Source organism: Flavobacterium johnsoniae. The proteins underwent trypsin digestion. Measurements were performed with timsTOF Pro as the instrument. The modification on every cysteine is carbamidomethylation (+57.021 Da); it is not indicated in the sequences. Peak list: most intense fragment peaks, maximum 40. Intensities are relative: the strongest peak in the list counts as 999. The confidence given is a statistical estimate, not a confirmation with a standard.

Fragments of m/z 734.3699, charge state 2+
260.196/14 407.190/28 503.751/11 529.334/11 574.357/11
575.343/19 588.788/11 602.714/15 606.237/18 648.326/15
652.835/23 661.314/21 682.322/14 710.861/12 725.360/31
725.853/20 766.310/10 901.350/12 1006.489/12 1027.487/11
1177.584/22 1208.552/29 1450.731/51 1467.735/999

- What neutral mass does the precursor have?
  1466.725 Da = 2 × (m/z − 1.00728).

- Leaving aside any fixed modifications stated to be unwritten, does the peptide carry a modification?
  No.

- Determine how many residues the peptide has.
  Its length is 12 residues.

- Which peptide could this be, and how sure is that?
  YKDDENKISDLK
Match probability: 99%
Next best: n/a

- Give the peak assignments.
  1467.735 -> p, 725.360 -> p-H2O^2+, 1208.552 -> b10, 407.190 -> b3, 652.835 -> y11^2+, 661.314 -> b11^2+, 725.853 -> p-NH3^2+, 575.343 -> y5, 260.196 -> y2, 1006.489 -> b8, 588.788 -> y10^2+, 503.751 -> b8^2+

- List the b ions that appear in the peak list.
  b3, b8, b10 and b11.

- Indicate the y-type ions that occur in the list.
  y2, y5, y10 and y11.